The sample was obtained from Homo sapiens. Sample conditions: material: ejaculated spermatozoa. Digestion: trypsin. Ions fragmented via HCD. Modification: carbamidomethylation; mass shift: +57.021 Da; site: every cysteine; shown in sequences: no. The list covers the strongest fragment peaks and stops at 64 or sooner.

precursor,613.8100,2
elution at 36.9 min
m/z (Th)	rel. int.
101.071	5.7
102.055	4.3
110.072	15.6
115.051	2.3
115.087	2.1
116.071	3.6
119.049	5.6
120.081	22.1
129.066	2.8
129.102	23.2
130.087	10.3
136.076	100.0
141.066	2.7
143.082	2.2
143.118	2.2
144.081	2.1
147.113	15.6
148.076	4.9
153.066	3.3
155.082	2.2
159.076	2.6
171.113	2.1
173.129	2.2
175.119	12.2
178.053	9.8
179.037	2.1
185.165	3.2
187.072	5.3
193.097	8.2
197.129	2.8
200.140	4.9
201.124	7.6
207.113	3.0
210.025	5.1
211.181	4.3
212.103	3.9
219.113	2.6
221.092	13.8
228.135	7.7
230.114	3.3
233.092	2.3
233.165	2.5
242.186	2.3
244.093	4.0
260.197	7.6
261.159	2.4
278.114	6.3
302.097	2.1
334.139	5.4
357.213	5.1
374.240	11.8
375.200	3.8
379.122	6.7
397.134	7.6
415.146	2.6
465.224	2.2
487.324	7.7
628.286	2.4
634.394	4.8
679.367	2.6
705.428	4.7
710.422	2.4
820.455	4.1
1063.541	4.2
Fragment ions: 147.113 y1 +K, 260.197 y2 +I, 374.240 y3 +N, 487.324 y4 +I, 634.394 y5 +F, 705.428 y6 +A, 820.455 y7 +N[Deamidated], 1063.541 y10 +GGE, 221.092 b2 +YG, 278.114 b3 +G, 129.102 y1-H2O, 130.087 y1-NH3, 242.186 y2-H2O, 357.213 y3-NH3, 193.097 a2, 115.051 int(GG), 159.076 int(GE-CO), 187.072 int(GE), 200.140 int(IN-CO), 219.113 int(AF), 228.135 int(IN), 233.165 int(FI-CO), 244.093 int(GGE), 261.159 int(FI), 302.097 int(GEN[Deamidated]), 334.139 int(N[Deamidated]AF), 375.200 int(FIN), 102.055 Imm-E, 120.081 Imm-F, 136.076 Imm-Y
Interpretation: YGGEN[Deamidated]AFINIK
Reliability: 90%
Modifications: deamidation on N5
Elemental formula: C56H83N13O18
Error: +6.1 ppm
Bonds covered: 10 of 10
Species: Homo sapiens